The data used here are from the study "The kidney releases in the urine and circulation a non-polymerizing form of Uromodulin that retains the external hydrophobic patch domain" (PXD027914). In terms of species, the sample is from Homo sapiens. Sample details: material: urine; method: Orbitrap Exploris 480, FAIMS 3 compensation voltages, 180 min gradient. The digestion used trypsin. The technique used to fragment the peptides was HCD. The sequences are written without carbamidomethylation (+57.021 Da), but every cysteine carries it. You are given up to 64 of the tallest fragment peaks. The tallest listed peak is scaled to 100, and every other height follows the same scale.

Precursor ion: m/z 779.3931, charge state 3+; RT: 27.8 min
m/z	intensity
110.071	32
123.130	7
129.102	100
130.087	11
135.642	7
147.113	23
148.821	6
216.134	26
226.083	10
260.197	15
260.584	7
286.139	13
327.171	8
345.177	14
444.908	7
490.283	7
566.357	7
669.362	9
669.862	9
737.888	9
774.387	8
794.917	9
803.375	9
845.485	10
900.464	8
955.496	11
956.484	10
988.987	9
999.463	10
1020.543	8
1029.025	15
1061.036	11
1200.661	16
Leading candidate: SKEQM[+15.9949]ELHHQNLNLQETLK
Confidence: 0.99
Calculated mass: 2335.1590 Da
Precursor error: -0.7 ppm
Share of listed intensity explained: 70%
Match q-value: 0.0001
Residues whose order the peaks leave open: S1-K2, Q4-L7, Q10-N13, L14-Q15, E16-T17
Fragment annotation:
y1-H2O	129.102
imm. H	110.071
b2	216.134
y1	147.113
y10	1200.661
y2	260.197
y17-CH4SO++	1029.025
b3	345.177
y17++	1061.036
y1-NH3	130.087
b8	999.463
b13++	803.375
y12++	737.888
y11++ iso1	669.862
y11++	669.362
b3-H2O	327.171
y4	490.283